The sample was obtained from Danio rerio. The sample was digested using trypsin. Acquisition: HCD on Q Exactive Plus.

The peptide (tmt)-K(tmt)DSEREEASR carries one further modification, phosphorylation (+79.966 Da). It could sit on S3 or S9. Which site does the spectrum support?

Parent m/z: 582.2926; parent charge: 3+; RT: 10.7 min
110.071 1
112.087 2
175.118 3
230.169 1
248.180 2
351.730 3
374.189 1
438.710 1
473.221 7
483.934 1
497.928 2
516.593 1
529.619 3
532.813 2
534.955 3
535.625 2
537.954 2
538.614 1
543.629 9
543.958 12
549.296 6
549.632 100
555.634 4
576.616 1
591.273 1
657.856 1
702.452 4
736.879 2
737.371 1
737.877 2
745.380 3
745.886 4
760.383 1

y6++ at 374.189, y7++ at 438.710 and y5 at 591.273 can be matched with the modification on S3, but not with it on S9. The modification resides on S3; written in full, (tmt)-K(tmt)DS(ph)EREEASR.

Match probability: 99%
Identified fragments: [(112.087, "immonium R-NH3"), (175.118, "y1"), (230.169, "whole tag"), (351.730, "b2++"), (374.189, "y6++"), (438.710, "y7++"), (473.221, "y8-H3PO4++"), (549.632, "prec-H3PO4+++"), (576.616, "prec-NH3+++"), (591.273, "y5"), (657.856, "b7-H3PO4++"), (702.452, "b2")]